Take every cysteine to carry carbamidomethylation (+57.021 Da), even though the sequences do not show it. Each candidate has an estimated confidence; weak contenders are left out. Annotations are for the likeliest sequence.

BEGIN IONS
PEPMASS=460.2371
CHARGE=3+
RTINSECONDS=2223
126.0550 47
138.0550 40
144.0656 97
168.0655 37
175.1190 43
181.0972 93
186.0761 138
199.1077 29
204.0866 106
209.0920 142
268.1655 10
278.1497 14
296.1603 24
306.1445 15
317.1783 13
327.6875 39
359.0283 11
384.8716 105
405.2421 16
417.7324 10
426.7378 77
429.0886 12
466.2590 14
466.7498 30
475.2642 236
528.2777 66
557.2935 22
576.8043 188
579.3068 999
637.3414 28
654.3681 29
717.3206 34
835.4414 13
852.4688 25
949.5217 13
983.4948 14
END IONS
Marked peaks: no assignments
Peptide call: unknown

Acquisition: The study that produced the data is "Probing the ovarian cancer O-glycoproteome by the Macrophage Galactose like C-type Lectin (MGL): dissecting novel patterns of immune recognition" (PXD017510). Sample from Homo sapiens. Experimental condition: strain: OVCAR-3; material: secretome (conditioned culture medium); genotype: COSMC knockout (SimpleCell); medium: RPMI 1640 with 10% fetal calf serum; health: ovarian cancer; extract: VVA lectin weak affinity chromatography Tn-glycopeptide enrichment. The protein sample was treated with trypsin for digestion. The spectra come from Orbitrap Fusion, and fragmentation was by HCD.